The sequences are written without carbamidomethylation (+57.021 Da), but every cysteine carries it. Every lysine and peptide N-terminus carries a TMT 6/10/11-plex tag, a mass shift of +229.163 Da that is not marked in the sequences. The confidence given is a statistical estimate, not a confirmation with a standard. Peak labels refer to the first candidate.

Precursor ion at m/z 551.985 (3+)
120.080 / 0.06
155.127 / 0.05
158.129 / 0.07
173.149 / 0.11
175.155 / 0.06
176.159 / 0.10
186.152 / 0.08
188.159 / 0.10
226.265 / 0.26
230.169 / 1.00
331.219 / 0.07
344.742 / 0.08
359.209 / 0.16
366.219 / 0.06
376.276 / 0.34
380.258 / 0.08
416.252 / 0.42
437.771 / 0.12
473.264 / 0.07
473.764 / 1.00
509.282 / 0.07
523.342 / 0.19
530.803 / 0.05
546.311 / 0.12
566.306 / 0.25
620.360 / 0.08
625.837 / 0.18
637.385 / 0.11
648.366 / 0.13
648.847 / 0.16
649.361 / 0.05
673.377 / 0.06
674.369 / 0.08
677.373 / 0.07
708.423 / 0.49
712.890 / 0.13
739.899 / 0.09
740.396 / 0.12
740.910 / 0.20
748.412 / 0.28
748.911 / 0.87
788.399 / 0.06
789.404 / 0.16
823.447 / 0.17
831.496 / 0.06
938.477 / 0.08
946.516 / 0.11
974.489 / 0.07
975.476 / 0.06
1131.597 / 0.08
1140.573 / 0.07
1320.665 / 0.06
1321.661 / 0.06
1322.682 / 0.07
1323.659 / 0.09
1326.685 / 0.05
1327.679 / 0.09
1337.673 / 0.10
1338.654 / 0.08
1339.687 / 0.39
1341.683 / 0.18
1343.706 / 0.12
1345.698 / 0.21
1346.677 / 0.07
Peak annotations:
imm. F 120.080
intact tag 230.169
a1 331.219
b1 359.209
y1 376.276
b3^2 416.252
b4^2 473.764
b5^2 509.282
y2 523.342
p-NH3^3 546.311
b6^2 566.306
y3-NH3 620.360
y3 637.385
y7^2 648.366
y4 708.423
y5 823.447
b3 831.496
y6 938.477
b4 946.516
b6 1131.597
Assignment: EKDDANFK
How sure: high
Mods: only the fixed ones
Theoretical neutral mass: 1652.9342 Da
Explained intensity: 47%
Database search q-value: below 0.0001
Residues whose order the peaks leave open: none

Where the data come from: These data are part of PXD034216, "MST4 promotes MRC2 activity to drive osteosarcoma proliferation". Biological source: Homo sapiens. The protease here was trypsin. The measurements used Orbitrap Fusion as the mass spectrometer and HCD for fragmentation.